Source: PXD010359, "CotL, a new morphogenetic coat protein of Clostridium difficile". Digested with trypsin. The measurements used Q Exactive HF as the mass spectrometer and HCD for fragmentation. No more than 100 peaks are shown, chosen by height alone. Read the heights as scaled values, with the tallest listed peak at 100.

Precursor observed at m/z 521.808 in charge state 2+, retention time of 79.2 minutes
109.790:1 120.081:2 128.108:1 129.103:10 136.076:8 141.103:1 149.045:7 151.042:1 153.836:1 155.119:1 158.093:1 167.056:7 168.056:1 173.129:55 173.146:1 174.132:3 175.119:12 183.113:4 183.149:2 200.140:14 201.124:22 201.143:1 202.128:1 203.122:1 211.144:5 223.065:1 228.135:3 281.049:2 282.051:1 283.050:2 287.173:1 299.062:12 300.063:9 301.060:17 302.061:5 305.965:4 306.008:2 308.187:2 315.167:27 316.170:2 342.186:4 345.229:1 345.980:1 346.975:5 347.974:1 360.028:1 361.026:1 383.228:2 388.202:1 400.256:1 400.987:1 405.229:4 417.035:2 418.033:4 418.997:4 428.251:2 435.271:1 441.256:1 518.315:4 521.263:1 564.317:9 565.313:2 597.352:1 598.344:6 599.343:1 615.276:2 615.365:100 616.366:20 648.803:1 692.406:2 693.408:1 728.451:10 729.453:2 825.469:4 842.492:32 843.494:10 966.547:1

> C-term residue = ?
R (arginine).

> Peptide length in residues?
Residue count: 9.

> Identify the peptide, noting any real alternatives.
1. SLNIPLMVR	very strong, 99%

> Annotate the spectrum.
175.12 [y1], 405.23 [y3], 518.32 [y4], 615.37 [y5], 308.19 [y5(2+)], 728.45 [y6], 842.49 [y7], 201.12 [b2], 315.17 [b3], 428.25 [b4], 158.09 [y1-NH3], 388.20 [y3-NH3], 598.34 [y5-NH3], 825.47 [y7-NH3], 183.11 [b2-H2O], 173.13 [a2], 287.17 [a3], 400.26 [a4], 183.15 [internal-IP-CO], 200.14 [internal-LN-CO], 211.14 [internal-IP], 228.14 [internal-LN], 342.19 [internal-PLM], 441.26 [internal-PLMV], 174.13 [a2 isotope], 201.14 [internal-LN-CO isotope], 202.13 [b2 isotope], 316.17 [b3 isotope], 599.34 [y5-NH3 isotope], 616.37 [y5 isotope], 729.45 [y6 isotope], 843.49 [y7 isotope]

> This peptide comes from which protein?
Riboflavin biosynthesis protein RibBA (ribBA, Q186Q4), residues 66 to 74.

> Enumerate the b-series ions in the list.
b2, b3 and b4.

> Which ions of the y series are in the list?
y1, y3, y4, y5, y6 and y7.

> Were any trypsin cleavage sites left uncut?
No missed sites.